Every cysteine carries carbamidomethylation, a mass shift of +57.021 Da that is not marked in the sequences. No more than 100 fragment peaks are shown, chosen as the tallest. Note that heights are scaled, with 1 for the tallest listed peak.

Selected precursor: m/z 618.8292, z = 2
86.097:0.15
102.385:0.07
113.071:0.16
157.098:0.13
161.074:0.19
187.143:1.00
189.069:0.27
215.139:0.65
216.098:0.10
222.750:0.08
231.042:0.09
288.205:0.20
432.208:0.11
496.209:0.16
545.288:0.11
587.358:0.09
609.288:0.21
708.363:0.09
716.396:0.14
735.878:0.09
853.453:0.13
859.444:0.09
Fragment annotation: 496.209 is y4, 609.288 is y5, 708.363 is y6, 215.139 is b2, 432.208 is y4-CH4SO, 187.143 is a2, 216.098 is int(NT), 86.097 is Imm-L/I
Best hit: TLVNTVLSM[+15.9949]DK [very likely, 90%]
Mods: oxidation on M9 | Monoisotopic mass: 1235.6431 Da | Precursor error: +0.6 ppm | Intensity explained: 57% | Bonds covered: 4 of 10 | Taxon: Streptococcus pneumoniae | Precursor neutral mass: 1235.644 Da | Residues whose order the peaks leave open: T1-L2, V3-T5, S8-K11

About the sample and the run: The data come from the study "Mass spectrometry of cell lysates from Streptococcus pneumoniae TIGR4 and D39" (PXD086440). The study's record names Streptococcus pneumoniae TIGR4 and Streptococcus pneumoniae D39. The sample: strain: TIGR4; genotype: wild type; material: cell lysate; extract: size-exclusion fractions 4-5, >10 kDa, SDS-PAGE band. Proteins were subjected to digestion with trypsin. The measurements were made on Q Exactive HF.